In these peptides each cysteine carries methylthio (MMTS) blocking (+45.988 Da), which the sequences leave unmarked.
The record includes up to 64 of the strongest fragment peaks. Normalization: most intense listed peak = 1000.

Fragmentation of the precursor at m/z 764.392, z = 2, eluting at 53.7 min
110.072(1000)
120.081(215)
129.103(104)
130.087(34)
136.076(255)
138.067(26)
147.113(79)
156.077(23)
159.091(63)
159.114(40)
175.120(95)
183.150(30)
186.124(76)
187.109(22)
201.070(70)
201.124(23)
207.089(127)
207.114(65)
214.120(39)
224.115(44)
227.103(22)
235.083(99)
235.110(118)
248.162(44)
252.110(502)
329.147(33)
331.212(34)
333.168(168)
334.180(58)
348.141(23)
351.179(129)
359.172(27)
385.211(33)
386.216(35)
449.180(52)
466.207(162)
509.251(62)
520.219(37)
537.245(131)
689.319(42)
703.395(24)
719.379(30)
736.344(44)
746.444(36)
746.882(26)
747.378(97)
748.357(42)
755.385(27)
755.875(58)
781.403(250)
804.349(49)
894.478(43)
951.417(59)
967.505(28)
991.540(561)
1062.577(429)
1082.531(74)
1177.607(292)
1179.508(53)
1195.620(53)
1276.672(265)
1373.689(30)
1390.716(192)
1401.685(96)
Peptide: HNVDAPIPNFFTR
Conf.: firm
Alternative assignments: none in contention
Molecular formula: C70H102N20O19
Monoisotopic mass: 1526.7630 Da
Intensity explained: 71%
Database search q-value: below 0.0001
Order not fixed by the main ion series: P6-I7, P8-T12
Peaks accounted for: 110.07 -> H immonium, 991.54 -> y8, 252.11 -> b2, 1062.58 -> y9, 1177.61 -> y10, 1276.67 -> y11, 781.40 -> y6, 120.08 -> F immonium, 1390.72 -> y12, 333.17 -> b3-H2O, 466.21 -> b4, 537.25 -> b5, 351.18 -> b3, 235.08 -> b2-NH3, 747.38 -> b7, 175.12 -> y1, 186.12 -> int(NV-CO), 509.25 -> a5, 755.88 -> precursor-NH3 2+, 449.18 -> b4-NH3, 224.12 -> a2, 214.12 -> int(NV), 520.22 -> b5-NH3, 329.15 -> int(NVD), 1373.69 -> y12-NH3, 359.17 -> int(PNF), 755.39 -> precursor-H2O 2+

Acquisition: The sample was obtained from Saccharomyces cerevisiae. Digestion protease: trypsin.